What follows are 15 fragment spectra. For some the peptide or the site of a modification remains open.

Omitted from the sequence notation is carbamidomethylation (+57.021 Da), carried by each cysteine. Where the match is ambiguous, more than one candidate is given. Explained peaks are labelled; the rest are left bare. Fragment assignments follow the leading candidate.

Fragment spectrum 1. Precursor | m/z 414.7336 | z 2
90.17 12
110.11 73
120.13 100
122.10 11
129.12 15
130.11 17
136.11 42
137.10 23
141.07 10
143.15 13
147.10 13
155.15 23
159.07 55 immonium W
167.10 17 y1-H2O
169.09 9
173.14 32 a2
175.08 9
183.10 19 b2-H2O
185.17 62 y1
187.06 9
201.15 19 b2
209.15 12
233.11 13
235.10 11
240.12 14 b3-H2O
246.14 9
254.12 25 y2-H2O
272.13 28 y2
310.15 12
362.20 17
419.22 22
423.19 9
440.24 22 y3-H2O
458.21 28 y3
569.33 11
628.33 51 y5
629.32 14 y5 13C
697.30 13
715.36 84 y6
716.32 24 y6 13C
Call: LSGLWSR[+10.0083]
Match probability: 99%
Modifications: a heavy SILAC label on R7; Molecular formula: C31[13C]6H59N7[15N]4O10

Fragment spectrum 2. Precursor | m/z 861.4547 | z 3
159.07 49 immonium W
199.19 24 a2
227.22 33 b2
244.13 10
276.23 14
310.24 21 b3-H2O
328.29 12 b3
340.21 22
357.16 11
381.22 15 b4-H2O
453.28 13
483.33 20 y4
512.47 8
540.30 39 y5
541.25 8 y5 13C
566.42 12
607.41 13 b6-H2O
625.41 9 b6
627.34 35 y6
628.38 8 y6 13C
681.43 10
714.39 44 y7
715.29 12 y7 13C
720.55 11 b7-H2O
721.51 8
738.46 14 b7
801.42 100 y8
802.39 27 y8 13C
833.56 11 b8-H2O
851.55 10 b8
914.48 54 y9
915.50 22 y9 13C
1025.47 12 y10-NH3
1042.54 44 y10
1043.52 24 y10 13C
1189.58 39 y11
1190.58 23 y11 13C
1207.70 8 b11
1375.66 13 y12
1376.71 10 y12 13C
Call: LLTAPELILDQWFQLSSSGPNSR[+10.0083]
Match probability: 99%
Modifications: a heavy SILAC label on R23; Molecular formula: C110[13C]6H182N26[15N]4O36

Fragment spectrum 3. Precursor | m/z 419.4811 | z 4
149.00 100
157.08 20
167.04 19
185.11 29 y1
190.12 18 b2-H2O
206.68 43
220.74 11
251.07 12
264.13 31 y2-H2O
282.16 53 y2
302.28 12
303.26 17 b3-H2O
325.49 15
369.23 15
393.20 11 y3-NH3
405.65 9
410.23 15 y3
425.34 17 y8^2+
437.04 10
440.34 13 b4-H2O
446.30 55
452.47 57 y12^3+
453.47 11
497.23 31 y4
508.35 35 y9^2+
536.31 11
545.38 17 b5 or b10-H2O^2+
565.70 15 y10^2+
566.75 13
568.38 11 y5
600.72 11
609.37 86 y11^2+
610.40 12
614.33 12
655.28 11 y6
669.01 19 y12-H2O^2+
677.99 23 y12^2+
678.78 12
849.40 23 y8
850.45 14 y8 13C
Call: K[+8.0142]ALHSDR[+10.0083]PPSASQPR[+10.0083]
Match probability: 99%
Modifications: a heavy SILAC label on K1, a heavy SILAC label on R7 and a heavy SILAC label on R15; Molecular formula: C51[13C]18H115N15[15N]10O22

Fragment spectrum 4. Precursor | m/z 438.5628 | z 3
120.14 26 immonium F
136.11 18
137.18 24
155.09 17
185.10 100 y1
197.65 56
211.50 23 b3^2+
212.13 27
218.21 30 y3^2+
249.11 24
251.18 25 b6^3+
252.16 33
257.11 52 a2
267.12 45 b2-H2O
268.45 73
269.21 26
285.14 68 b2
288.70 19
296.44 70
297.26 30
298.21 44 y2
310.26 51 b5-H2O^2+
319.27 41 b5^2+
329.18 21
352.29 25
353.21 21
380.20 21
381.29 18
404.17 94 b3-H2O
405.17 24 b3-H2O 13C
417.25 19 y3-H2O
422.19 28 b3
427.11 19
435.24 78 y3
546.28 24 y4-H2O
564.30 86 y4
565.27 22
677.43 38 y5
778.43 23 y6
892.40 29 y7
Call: HFHNTLEHLR[+10.0083]
Match probability: 99%
Modifications: a heavy SILAC label on R10; Molecular formula: C52[13C]6H86N16[15N]4O15

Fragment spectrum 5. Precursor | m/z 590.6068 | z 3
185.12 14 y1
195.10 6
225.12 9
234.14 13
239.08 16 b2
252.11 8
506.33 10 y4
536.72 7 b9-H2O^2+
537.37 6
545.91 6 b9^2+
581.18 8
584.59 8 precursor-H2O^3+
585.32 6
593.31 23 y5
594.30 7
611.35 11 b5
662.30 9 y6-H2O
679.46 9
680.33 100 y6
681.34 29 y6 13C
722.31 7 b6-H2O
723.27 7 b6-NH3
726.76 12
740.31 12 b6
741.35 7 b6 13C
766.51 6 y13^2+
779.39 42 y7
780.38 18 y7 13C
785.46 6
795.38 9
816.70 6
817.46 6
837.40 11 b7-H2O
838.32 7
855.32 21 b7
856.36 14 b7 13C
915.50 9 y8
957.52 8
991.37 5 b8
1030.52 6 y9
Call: HTENEEDK[+8.0142]VSSSSFR[+10.0083]
Match probability: 99%
Modifications: a heavy SILAC label on K8 and a heavy SILAC label on R15; Molecular formula: C59[13C]12H110N16[15N]6O30

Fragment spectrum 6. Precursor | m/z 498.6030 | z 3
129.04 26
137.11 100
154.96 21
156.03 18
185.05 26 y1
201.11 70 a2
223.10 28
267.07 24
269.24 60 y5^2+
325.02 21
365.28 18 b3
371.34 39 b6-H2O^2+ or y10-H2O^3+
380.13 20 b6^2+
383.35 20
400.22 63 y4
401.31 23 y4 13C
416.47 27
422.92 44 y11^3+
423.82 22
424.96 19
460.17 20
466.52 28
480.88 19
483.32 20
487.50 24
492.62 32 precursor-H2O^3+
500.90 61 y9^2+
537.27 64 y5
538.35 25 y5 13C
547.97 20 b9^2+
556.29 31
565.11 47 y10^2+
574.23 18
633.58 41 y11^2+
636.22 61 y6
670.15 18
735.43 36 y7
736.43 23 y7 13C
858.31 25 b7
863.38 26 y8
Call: DLK[+8.0142]EHQVVHSGAR[+10.0083]
Match probability: 99%
Modifications: a heavy SILAC label on K3 and a heavy SILAC label on R13; Molecular formula: C50[13C]12H102N16[15N]6O20

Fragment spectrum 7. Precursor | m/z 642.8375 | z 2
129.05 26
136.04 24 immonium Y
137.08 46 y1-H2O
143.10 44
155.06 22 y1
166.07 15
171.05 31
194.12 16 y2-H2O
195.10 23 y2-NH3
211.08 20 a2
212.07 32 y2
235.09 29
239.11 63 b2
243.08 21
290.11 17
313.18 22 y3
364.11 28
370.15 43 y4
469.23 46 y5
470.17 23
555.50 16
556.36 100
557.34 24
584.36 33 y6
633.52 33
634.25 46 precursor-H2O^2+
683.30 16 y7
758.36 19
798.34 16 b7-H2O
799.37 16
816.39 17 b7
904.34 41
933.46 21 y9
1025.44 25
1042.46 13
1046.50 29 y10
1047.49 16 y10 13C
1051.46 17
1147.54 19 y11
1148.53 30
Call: HTLSYVDVGTGK[+8.0142]
Match probability: 99%
Modifications: a heavy SILAC label on K12; Molecular formula: C50[13C]6H89N13[15N]2O19

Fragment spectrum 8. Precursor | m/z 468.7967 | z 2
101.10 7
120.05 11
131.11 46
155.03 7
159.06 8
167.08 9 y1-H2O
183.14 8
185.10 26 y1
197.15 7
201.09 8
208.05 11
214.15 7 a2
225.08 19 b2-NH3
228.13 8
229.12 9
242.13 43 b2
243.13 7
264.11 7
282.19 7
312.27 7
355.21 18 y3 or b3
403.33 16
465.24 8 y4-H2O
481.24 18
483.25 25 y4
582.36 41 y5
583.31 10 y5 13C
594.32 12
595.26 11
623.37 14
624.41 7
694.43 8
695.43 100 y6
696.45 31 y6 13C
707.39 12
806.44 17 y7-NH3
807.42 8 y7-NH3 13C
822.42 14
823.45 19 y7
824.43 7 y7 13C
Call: LQLVQGIR[+10.0083]
Match probability: 99%
Modifications: a heavy SILAC label on R8; Molecular formula: C35[13C]6H75N9[15N]4O11

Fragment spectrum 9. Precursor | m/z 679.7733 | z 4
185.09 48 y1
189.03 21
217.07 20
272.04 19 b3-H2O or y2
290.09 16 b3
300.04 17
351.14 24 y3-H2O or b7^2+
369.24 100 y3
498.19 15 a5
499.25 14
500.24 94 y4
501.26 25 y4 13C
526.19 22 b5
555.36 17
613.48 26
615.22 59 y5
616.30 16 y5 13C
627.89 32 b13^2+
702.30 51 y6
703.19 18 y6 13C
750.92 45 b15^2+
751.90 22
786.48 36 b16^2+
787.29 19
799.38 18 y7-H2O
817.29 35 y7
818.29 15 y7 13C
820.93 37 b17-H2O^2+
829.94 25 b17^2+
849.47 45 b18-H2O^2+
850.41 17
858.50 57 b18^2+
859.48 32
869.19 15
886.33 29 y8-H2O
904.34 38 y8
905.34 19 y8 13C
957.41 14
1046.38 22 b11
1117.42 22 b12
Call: SSDVHSSGSSDAHMDASGPSDSDMPSR[+10.0083]
Match probability: 99%
Modifications: a heavy SILAC label on R27; Molecular formula: C97[13C]6H160N30[15N]4O48S2

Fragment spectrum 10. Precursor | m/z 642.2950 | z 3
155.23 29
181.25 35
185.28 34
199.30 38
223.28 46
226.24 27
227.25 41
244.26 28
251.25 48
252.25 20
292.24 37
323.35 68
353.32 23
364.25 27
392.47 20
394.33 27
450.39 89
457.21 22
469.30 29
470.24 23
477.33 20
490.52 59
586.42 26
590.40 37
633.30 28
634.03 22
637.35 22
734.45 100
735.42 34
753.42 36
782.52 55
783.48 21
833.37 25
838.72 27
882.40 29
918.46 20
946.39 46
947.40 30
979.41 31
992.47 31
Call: no reliable match

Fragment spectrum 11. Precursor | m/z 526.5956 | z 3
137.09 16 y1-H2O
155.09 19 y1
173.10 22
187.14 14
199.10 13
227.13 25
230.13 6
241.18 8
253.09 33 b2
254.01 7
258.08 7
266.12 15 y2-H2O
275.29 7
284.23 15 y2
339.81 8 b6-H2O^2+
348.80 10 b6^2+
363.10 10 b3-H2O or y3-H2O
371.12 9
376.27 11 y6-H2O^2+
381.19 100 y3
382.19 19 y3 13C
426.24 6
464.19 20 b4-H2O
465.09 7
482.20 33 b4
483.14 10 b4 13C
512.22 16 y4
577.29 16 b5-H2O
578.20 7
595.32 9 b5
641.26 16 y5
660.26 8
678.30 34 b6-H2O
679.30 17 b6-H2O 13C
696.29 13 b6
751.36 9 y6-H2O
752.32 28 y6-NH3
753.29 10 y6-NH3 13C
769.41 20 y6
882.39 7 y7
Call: DHQTITIQEMPEK[+8.0142]
Match probability: 99%
Modifications: a heavy SILAC label on K13; Molecular formula: C60[13C]6H108N16[15N]2O24S

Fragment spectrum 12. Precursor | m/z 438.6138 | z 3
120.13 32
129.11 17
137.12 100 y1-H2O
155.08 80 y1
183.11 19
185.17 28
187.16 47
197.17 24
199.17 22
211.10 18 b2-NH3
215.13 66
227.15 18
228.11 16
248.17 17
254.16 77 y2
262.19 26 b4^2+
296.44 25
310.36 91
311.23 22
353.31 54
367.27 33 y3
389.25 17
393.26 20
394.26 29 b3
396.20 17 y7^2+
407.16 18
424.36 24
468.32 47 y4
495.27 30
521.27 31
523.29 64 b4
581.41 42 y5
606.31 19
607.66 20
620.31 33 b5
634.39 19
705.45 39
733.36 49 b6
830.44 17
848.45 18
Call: VQR[+10.0083]EPLLTLVK[+8.0142]
Match probability: 99%
Modifications: a heavy SILAC label on R3 and a heavy SILAC label on K11; Molecular formula: C47[13C]12H106N10[15N]6O16

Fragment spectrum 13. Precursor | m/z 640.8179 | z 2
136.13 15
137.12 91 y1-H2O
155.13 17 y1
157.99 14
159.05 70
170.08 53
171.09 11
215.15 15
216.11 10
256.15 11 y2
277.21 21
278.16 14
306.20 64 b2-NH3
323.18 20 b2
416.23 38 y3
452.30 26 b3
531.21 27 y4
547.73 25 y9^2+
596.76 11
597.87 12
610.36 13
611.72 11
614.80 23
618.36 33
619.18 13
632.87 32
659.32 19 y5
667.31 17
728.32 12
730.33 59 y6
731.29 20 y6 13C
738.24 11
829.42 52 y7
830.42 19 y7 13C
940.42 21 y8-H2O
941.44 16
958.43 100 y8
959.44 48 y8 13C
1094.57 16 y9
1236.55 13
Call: WK[+8.0142]EVAQDCTK[+8.0142]
Match probability: 99%
Modifications: a heavy SILAC label on K2 and a heavy SILAC label on K10; Molecular formula: C42[13C]12H85N11[15N]4O18S

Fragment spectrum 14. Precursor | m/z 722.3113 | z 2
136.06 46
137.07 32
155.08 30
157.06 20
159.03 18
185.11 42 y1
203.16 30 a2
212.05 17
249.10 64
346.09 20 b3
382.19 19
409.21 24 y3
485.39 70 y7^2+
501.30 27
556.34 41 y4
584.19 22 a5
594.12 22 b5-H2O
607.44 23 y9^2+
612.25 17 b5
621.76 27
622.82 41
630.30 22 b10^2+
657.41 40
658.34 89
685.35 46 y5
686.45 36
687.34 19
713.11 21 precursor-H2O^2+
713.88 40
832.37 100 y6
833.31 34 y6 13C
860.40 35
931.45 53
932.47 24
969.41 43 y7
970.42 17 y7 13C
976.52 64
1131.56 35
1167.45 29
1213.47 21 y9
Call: TEDEHFEFHSR[+10.0083]
Match probability: 99%
Modifications: a heavy SILAC label on R11; Molecular formula: C56[13C]6H84N14[15N]4O22

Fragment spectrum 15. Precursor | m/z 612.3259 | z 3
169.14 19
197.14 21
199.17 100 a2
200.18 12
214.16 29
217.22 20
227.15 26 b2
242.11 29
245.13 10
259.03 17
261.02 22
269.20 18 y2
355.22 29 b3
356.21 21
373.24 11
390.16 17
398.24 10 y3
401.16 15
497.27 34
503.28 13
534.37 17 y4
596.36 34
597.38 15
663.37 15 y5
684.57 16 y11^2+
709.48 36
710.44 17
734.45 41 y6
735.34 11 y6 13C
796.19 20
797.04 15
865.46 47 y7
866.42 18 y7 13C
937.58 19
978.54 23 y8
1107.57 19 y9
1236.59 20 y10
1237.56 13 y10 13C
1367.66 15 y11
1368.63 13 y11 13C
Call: LIQLMEEIMAEK[+8.0142]ENK[+8.0142]
Match probability: 99%
Modifications: a heavy SILAC label on K12 and a heavy SILAC label on K15; Molecular formula: C66[13C]12H135N15[15N]4O26S2

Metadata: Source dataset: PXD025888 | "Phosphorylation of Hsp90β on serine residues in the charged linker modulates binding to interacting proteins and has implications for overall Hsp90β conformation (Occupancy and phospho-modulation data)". Sample origin: Homo sapiens. The mass spectrometer used for acquisition was Orbitrap Fusion. Fragment tolerance: 0.5 m/z.